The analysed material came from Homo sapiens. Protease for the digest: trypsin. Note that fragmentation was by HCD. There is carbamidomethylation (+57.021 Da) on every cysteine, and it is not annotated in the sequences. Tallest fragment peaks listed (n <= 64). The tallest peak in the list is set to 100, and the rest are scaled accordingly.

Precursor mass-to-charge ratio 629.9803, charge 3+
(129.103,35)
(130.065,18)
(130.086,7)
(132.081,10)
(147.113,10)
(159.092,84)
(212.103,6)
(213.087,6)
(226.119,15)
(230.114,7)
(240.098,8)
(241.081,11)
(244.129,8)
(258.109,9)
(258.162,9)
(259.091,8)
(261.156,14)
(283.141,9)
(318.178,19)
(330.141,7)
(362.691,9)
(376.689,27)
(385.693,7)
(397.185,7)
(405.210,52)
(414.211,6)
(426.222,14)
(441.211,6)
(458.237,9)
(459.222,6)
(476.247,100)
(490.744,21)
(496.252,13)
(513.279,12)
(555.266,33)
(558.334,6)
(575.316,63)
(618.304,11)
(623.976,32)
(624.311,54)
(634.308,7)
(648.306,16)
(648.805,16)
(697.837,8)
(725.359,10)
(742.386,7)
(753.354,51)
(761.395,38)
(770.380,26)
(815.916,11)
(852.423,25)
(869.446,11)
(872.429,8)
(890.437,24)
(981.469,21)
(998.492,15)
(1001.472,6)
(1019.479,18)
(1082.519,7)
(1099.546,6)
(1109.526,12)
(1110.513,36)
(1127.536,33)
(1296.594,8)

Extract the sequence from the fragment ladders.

Precursor m/z = 629.9803, charge = 3+, neutral mass = 1886.919 Da.

Here is the y series, read from the C-terminus and starting from water plus a proton (19.018):
y1 147.113: +128.095 = K
y2 261.156: +114.043 = N
y3 318.178: +57.022 = G
y4 405.210: +87.032 = S
y5 476.247: +71.037 = A
y6 575.316: +99.069 = V
y7 761.395: +186.079 = W
y8 890.437: +129.042 = E
y9 1019.479: +129.042 = E
Delta (MH+ - last y): 868.45 = an unresolved gap

b series read N-terminus first; origin at a proton (1.007):
b2 258.109: +257.102 = a mass that would fit A + W, or C(+57.02) + P, or E + Q
b4 513.279: +255.170 = a mass that would fit R + V
b6 770.380: +257.101 = a mass that would fit A + W, or C(+57.02) + P, or E + Q
b7 869.446: +99.066 = V
b8 998.492: +129.046 = E
b9 1127.536: +129.044 = E

Putting the steps together: (257.102 Da)(255.170 Da)(257.101 Da)VEEWVASGNK. This is not a full sequence.

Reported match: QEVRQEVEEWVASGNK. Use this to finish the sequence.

Gap 257.102 -> QE (257.101)
Gap 255.170 -> VR (255.170)
Gap 257.101 -> QE (257.101)
Its calculated mass is 1886.912 Da, and the precursor gives 1886.919.

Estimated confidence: 0.99
What each peak is:
476.247,y5
159.092,Imm-W
575.316,y6
624.311,precursor-H2O+++ M+1
405.210,y4
753.354,b6-NH3
761.395,y7
1110.513,b9-NH3
129.103,y1-H2O
1127.536,b9
555.266,b9-H2O++
623.976,precursor-H2O+++
376.689,b6-H2O++
770.380,b6
852.423,b7-NH3
890.437,y8
981.469,b8-NH3
490.744,b8-H2O++
318.178,y3
1019.479,y9
648.805,b10-H2O++ M+1
648.306,b10-H2O++
998.492,b8
426.222,b7-H2O++
261.156,y2
496.252,b4-NH3
513.279,b4
1109.526,b9-H2O
815.916,y14++
241.081,b2-NH3
869.446,b7
147.113,y1
458.237,y5-H2O
258.109,b2
244.129,y2-NH3
697.837,b11-H2O++
259.091,int. EE
240.098,b2-H2O
872.429,y8-H2O
1296.594,b10-NH3
742.386,a6
230.114,a2
385.693,b6++
130.086,y1-NH3
330.141,int. ASGN
1001.472,y9-H2O
1099.546,a9
414.211,int. RQE
459.222,y5-NH3